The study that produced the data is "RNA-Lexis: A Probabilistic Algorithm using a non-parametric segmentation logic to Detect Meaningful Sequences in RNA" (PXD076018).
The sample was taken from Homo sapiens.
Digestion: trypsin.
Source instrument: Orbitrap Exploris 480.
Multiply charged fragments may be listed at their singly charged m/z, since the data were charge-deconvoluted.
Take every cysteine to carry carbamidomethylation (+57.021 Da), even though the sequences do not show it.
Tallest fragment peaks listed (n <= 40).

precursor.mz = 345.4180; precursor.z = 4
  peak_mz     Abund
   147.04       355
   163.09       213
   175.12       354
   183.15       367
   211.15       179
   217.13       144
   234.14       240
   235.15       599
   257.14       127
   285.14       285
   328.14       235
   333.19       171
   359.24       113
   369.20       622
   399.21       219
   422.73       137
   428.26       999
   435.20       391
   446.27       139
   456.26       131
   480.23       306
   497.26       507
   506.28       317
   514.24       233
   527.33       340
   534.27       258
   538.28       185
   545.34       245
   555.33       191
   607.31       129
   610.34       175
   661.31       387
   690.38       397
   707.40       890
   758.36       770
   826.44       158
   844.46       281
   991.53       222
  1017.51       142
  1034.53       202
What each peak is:
y_1 175.12
y_3 399.21
y_4 514.24
y_5 661.31
y_6 758.36
b_3 435.20
b_4 534.27
a_4 506.28
Peptide: YRDVSPFDHSR [99%]
Modifications: none; Chemical formula: C60H87N19O19; Calculated mass: 1377.6426 Da; Precursor mass error: +0.2 ppm; Source protein: Tyrosine-protein phosphatase non-receptor type 1 (PTPN1, P18031); Protein positions: 46-56; Protein's organism: Homo sapiens; Order not shown by the fragments: Y1-D3, H9-S10